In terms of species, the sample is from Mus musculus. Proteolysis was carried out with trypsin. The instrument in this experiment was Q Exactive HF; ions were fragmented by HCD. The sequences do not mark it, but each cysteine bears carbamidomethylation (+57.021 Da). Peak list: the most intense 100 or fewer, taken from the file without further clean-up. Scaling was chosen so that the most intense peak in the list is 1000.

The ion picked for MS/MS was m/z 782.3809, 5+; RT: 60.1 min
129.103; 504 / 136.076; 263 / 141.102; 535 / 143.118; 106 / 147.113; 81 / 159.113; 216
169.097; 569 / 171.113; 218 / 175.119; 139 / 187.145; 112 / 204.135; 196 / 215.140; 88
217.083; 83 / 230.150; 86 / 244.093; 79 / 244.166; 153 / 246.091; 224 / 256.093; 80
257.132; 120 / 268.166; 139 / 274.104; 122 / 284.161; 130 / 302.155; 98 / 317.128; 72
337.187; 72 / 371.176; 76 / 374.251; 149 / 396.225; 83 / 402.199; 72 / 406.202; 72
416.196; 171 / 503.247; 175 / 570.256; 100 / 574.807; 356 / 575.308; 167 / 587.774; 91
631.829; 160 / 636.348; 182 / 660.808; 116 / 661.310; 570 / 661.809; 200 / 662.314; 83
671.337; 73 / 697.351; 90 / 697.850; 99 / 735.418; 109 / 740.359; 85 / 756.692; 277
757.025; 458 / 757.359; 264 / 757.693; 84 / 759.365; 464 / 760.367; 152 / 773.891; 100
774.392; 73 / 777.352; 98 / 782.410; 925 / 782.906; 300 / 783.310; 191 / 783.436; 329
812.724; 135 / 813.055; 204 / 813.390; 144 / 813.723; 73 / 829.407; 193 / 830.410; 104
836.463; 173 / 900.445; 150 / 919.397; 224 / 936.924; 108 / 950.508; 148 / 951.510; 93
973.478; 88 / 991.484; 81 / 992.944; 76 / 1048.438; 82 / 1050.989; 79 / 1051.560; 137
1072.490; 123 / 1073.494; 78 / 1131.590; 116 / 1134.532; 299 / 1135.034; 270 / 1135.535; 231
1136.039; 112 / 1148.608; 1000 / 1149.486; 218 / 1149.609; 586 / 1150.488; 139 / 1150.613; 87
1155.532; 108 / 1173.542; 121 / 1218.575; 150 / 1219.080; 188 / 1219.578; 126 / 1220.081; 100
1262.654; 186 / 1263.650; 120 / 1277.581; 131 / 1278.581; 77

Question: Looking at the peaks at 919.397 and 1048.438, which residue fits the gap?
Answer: Peak-to-peak difference 129.041; matches glutamate (E), residue mass 129.043.

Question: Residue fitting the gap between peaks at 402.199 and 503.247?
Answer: The residue matching the gap of 101.048 is threonine (T), residue mass 101.048.

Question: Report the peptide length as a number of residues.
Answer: It has 38 residues.

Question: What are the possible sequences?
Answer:
- TKGDTPASAAGDTLSVPAPAVQHEDTIKTECPNTNEGK - firm, 99%

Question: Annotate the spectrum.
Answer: {"129.103": "y1-H2O", "147.113": "y1", "204.135": "y2", "230.150": "b2", "244.093": "int(AGD)", "256.093": "int(GDT-H2O)", "268.166": "int(VPA)", "274.104": "int(GDT)", "284.161": "int(SVP)", "337.187": "int(PAPA)", "371.176": "b8-NH3++", "396.225": "int(PAVQ)", "402.199": "b4", "406.202": "b9-H2O++", "503.247": "b5", "671.337": "b7", "740.359": "b8-H2O", "756.692": "y20+++", "757.025": "y20+++ isotope", "757.359": "y20+++ 2nd isotope", "757.693": "y20+++ 3rd isotope", "759.365": "y7", "760.367": "y7 isotope", "812.724": "y22+++", "813.055": "y22+++ isotope", "813.390": "y22+++ 2nd isotope", "813.723": "y22+++ 3rd isotope", "829.407": "b9", "830.410": "b9 isotope", "900.445": "b10", "919.397": "y8", "936.924": "y16++", "1048.438": "y9", "1072.490": "b12", "1073.494": "b12 isotope", "1134.532": "y20++", "1135.034": "y20++ isotope", "1135.535": "y20++ 2nd isotope", "1136.039": "y20++ 3rd isotope", "1149.486": "y10", "1150.488": "y10 isotope", "1155.532": "b13-H2O", "1173.542": "b13", "1218.575": "y22++", "1219.080": "y22++ isotope", "1219.578": "y22++ 2nd isotope", "1220.081": "y22++ 3rd isotope", "1277.581": "y11", "1278.581": "y11 isotope"}